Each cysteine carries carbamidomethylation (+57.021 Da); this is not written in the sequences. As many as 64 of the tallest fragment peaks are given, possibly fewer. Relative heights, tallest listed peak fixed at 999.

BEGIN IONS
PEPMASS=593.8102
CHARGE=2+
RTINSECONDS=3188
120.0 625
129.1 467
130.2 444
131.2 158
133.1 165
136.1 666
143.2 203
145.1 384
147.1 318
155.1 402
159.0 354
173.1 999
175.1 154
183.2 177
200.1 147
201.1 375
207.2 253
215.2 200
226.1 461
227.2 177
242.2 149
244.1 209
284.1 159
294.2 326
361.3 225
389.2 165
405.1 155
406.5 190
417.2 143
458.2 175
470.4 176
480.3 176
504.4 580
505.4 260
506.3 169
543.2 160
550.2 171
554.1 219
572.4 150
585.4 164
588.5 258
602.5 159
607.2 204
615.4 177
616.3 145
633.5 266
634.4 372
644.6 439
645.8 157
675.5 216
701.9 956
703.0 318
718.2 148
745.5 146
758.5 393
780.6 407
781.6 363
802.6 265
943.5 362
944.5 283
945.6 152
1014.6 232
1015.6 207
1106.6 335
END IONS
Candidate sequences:
1. ATAYFEPIFK (high, 99%)
Modifications: none; Elemental formula: C59H83N11O15; Calculated mass: 1185.6070 Da; Precursor mass error: -1.0 ppm; Bonds covered: 7 of 9; Source protein: Beta-glucuronidase (A0A913WSU2); Neutral mass: 1185.606 Da
Assigned peaks: [(120.0, "imm F"), (129.1, "y1-H2O"), (136.1, "imm Y"), (145.1, "a2"), (147.1, "y1"), (155.1, "b2-H2O"), (173.1, "b2"), (226.1, "b3-H2O"), (244.1, "b3"), (294.2, "y2"), (389.2, "b4-H2O or y3-H2O"), (504.4, "y4"), (505.4, "y4 iso1"), (615.4, "y5-H2O"), (633.5, "y5"), (780.6, "y6"), (943.5, "y7"), (1014.6, "y8")]

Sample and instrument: The material is from Exaiptasia diaphana. The sample: material: host tissue fraction (symbionts removed). The digest was prepared with trypsin. Note that the data were acquired on Orbitrap Fusion Lumos with HCD fragmentation. The fragment scans are low resolution (about ±0.5 m/z).